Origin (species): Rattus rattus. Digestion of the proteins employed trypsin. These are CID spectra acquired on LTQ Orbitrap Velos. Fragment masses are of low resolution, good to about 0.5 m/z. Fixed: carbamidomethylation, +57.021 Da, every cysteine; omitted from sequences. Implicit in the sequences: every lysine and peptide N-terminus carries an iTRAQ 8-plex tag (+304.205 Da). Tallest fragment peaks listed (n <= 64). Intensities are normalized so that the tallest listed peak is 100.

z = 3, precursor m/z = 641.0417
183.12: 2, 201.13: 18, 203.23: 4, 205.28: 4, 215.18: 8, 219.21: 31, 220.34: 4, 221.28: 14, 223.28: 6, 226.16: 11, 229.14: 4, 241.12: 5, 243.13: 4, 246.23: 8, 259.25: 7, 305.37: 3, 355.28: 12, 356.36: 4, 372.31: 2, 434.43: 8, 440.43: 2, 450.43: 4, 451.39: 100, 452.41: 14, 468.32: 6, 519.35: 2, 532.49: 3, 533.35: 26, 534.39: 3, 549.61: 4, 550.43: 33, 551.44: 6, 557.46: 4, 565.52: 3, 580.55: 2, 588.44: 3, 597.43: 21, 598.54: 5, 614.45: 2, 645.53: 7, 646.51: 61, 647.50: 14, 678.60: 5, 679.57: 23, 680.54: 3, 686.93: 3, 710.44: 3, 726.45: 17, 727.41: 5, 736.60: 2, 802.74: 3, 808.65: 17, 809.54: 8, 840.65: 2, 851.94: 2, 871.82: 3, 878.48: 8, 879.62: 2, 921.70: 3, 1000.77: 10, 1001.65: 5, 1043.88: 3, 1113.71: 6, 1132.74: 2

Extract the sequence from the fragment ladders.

The precursor has m/z 641.0417 and charge 3+, which gives a neutral mass of 1920.103 Da.

y series (read from the C-terminus; start 19.018, water plus a proton):
y1 451.39: +432.37 = K(+304.21)
y2 550.43: +99.04 = V
y3 679.57: +129.14 = E
y4 808.65: +129.08 = E
y5 921.70: +113.05 = L/I
From the last y ion to the whole peptide (MH+): 999.41 = an unresolved gap

b ladder from the N-terminus, baseline proton = 1.007:
b2 533.35: +532.34 = a gap, perhaps D + L/I, or E + V, or M + P, or N + N, after taking off the terminal +304.21
b3 646.51: +113.16 = L/I
b5 871.82: +225.31 = a gap, perhaps P + Q
b6 1000.77: +128.95 = E
b7 1113.71: +112.94 = L/I

Combined: [gap 532.34]L[gap 225.31]ELEEVK. These steps give only the mass of each gap. L stands for leucine or isoleucine, which have the same mass.

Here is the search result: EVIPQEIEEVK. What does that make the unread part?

532.34 = [+304.2054]-EV (calculated 532.316)
225.31 = PQ (calculated 225.111)
Calculated mass 1920.103 Da; observed 1920.103 Da.

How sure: 99%
Annotation: y(1) = 451.39, y(1)++ = 226.16, y(2) = 550.43, y(3) = 679.57, y(4) = 808.65, y(5) = 921.70, b(2) = 533.35, b(3) = 646.51, b(5) = 871.82, b(6) = 1000.77, b(7) = 1113.71, b(7)++ = 557.46, y(2)-H2O = 532.49, y(1) 13C = 452.41, b(2) 13C = 534.39, y(2) 13C = 551.44, b(3) 13C = 647.50, y(3) 13C = 680.54, y(4) 13C = 809.54, b(6) 13C = 1001.65